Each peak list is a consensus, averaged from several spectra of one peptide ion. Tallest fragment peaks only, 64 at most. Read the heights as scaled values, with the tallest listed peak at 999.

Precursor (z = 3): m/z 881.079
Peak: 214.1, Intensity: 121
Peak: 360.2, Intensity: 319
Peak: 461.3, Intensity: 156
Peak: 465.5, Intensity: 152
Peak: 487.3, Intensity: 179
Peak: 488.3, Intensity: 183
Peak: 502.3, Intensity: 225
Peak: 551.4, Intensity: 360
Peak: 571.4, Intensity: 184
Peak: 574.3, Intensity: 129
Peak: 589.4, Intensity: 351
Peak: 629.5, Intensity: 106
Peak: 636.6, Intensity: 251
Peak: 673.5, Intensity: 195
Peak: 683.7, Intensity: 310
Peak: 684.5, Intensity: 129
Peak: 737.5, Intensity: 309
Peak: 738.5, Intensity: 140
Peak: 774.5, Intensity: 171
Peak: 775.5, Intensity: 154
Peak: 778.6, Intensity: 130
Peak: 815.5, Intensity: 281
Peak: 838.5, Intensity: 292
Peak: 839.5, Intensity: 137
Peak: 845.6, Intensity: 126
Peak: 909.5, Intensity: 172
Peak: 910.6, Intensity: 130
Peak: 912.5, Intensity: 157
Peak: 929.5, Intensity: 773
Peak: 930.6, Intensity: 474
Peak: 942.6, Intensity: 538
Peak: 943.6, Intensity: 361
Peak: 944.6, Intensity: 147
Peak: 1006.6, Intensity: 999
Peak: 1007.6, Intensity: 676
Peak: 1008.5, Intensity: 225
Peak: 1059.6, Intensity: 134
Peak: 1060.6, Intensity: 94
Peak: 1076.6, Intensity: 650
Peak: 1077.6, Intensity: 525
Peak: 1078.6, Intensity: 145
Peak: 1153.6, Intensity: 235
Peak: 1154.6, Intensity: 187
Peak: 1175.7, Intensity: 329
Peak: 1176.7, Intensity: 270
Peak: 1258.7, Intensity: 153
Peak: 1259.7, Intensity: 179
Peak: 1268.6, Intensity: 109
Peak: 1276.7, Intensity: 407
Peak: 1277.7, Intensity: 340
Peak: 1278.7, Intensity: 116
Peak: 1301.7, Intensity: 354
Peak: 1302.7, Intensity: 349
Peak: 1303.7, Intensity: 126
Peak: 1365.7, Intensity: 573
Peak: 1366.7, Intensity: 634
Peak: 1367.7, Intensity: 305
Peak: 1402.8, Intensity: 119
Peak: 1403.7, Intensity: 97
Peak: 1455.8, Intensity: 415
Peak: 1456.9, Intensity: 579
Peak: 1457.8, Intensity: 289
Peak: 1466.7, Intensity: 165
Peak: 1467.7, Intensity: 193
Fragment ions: [(465.5, "b9++"), (502.3, "b5"), (551.4, "y5"), (571.4, "b6-H2O"), (589.4, "b6"), (683.7, "y12++"), (737.5, "y6"), (738.5, "y6 isotope"), (774.5, "y14-H2O++"), (815.5, "b8"), (838.5, "y7"), (839.5, "y7 isotope"), (909.5, "y8"), (912.5, "b9-NH3"), (929.5, "b9"), (930.6, "b9 isotope"), (1006.6, "y9"), (1007.6, "y9 isotope"), (1059.6, "b10-NH3"), (1060.6, "b10-NH3 isotope"), (1076.6, "b10"), (1077.6, "b10 isotope"), (1153.6, "y10"), (1154.6, "y10 isotope"), (1175.7, "b11"), (1176.7, "b11 isotope"), (1258.7, "b12-H2O"), (1259.7, "b12-NH3"), (1268.6, "y11"), (1276.7, "b12"), (1277.7, "b12 isotope"), (1365.7, "y12"), (1466.7, "y13")]
Leading candidate: KGTNTSPENFVTPDFPATWGAM[Oxidation]EK [98%]
Mods: oxidation on M22 | Explained intensity: 59% | Stretches of unproven order: K1-T5, P7-E8, G20-K24

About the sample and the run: The sample was obtained from Zea mays. Precursor fragmentation: HCD. Expect fragment mass errors of up to 0.5 m/z.